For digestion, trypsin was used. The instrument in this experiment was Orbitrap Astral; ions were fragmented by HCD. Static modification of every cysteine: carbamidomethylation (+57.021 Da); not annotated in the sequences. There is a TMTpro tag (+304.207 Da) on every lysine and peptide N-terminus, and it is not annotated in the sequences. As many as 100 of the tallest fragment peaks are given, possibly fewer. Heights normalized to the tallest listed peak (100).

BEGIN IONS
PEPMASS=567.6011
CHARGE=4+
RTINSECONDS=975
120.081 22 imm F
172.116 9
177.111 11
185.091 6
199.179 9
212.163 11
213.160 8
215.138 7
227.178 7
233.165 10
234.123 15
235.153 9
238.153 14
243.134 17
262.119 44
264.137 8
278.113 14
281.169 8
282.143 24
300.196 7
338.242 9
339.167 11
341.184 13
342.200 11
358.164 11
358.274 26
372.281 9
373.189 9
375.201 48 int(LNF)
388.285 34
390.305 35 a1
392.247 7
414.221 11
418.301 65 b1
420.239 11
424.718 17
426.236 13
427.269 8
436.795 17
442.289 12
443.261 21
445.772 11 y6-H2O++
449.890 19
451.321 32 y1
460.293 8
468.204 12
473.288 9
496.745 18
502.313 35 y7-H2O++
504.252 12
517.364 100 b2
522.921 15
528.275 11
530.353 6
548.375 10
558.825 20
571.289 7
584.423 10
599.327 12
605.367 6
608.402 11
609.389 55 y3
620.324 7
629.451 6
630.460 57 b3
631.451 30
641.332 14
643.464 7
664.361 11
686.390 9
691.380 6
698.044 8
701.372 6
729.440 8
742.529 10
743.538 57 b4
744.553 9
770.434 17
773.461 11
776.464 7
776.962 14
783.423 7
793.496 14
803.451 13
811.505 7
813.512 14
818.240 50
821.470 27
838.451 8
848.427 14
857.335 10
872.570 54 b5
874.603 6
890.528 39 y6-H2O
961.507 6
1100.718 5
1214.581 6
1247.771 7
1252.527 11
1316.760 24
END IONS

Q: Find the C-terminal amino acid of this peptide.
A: Lysine, written K.

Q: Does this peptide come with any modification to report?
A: No modifications to list.

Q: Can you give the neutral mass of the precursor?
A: M = (m/z − 1.00728) × 4 = 2266.375 Da.

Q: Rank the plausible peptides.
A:
- LVLLELNFLPTTGTK - 99%

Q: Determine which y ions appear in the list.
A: y1 and y3.